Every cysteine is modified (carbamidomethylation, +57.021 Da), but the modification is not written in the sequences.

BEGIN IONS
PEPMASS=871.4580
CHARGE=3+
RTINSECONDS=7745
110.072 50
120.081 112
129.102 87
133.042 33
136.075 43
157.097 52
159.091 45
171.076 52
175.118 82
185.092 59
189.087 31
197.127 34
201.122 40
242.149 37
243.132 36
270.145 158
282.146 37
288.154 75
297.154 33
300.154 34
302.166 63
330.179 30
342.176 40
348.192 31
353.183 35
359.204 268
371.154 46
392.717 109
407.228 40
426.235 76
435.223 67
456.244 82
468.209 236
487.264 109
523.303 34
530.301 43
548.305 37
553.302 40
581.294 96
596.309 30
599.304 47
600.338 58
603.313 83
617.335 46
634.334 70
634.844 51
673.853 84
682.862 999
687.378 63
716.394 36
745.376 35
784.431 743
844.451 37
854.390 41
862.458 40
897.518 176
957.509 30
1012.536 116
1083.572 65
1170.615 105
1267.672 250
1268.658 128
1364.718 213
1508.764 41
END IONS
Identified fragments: 175.118 y1; 359.204 y3; 487.264 y4; 600.338 y5; 687.378 y6; 784.431 y7; 392.717 y7²⁺; 897.518 y8; 1012.536 y9; 1083.572 y10; 1170.615 y11; 1267.672 y12; 634.334 y12²⁺; 1364.718 y13; 682.862 y13²⁺; 1508.764 y15; 189.087 b2; 288.154 b3; 435.223 b4; 548.305 b5; 862.458 b9; 342.176 y3-NH3; 673.853 y13-H2O²⁺; 171.076 b2-H2O; 270.145 b3-H2O; 530.301 b5-H2O; 617.335 b6-H2O; 716.394 b7-H2O; 844.451 b9-H2O; 407.228 a4; 129.102 internal VG-CO; 157.097 internal VG; 185.092 internal SP; 201.122 internal TV; 242.149 internal LQ; 243.132 internal IE; 282.146 internal SPP; 300.154 internal IEG; 330.179 internal TVF-H2O; 348.192 internal TVF; 353.183 internal PPSA; 371.154 internal EGSP; 426.235 internal PSLQ; 468.209 internal PPSAD; 581.294 internal PPSADL; 120.081 immonium F
Peptide matches:
* STVFLSVGAIEGSPPSADLPSLQPSR: secure
Modifications: none
Elemental formula: C115H186N30O39
Monoisotopic mass: 2611.3493 Da
Bonds covered: 18 of 25
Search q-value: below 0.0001
From protein: SH3 and multiple ankyrin repeat domains protein 3 (Shank3, Q4ACU6)
Location: 1027-1052
Protein's organism: Mus musculus
Precursor neutral mass: 2611.352 Da

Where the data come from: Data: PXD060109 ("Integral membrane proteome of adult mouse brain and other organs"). Species: Mus musculus. Sample details: genotype: wild type; material: forebrain; extract: integral membrane fraction (carbonate-extracted); time: adult. Proteolysis: trypsin.